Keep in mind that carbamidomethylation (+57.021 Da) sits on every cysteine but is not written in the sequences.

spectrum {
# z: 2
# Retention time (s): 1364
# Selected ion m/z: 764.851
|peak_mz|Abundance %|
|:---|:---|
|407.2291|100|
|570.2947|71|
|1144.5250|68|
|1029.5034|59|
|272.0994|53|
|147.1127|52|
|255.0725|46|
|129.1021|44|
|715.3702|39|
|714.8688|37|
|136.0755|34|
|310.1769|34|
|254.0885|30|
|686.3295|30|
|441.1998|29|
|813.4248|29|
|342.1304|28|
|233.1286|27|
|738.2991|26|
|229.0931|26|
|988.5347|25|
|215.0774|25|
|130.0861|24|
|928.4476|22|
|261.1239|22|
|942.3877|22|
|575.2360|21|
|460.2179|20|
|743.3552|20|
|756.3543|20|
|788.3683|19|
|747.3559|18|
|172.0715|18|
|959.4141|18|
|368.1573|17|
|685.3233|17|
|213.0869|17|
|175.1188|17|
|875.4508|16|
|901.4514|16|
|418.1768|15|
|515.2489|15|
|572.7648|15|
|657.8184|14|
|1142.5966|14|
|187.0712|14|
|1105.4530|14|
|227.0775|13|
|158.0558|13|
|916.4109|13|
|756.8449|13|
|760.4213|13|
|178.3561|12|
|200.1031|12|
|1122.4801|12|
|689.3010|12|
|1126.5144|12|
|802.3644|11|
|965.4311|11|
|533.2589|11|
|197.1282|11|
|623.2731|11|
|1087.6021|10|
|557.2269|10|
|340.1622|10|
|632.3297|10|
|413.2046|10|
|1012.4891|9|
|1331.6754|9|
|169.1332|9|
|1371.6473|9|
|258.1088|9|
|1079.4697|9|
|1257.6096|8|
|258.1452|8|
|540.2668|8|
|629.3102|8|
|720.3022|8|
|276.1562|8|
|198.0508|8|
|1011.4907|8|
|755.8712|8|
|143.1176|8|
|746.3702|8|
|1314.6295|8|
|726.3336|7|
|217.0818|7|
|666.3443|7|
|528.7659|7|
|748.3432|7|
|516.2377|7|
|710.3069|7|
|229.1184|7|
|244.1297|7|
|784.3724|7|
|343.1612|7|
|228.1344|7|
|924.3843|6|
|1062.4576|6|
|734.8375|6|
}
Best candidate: (carb)-NGGIDTDKDYPYK [likely, 80%]
Precursor neutral mass: 1527.687 Da
Peak annotations: 407.2291 y3; 570.2947 y4; 1144.5250 y9; 1029.5034 y8; 272.0994 b3; 147.1127 y1; 255.0725 b3-NH3; 129.1021 y1-H2O; 136.0755 immonium Y; 310.1769 y2; 254.0885 b3-H2O; 686.3295 y12++; 813.4248 y6; 233.1286 int(YP-CO); 215.0774 b2; 130.0861 y1-NH3; 928.4476 y7; 261.1239 int(YP); 942.3877 b9-NH3; 756.3543 precursor-NH3++; 959.4141 b9; 368.1573 b4-NH3; 685.3233 y5; 515.2489 y8++; 572.7648 y9++; 657.8184 y11++; 1105.4530 b10-NH3; 158.0558 b1; 1122.4801 b10; 1126.5144 y9-H2O; 1012.4891 y8-H2O isotope; 1371.6473 y12; 1257.6096 y10; 629.3102 y10++; 198.0508 b2-NH3; 1011.4907 y8-H2O; 1314.6295 y11; 217.0818 int(DT); 229.1184 int(ID); 244.1297 int(DK); 343.1612 int(GGID); 228.1344 int(GGI)

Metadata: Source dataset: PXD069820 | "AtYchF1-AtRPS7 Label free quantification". Derived from Arabidopsis thaliana. Conditions of this sample: material: whole seedlings; time: 11 days old. Digested with trypsin. Recorded with HCD fragmentation (instrument: Orbitrap Fusion Lumos).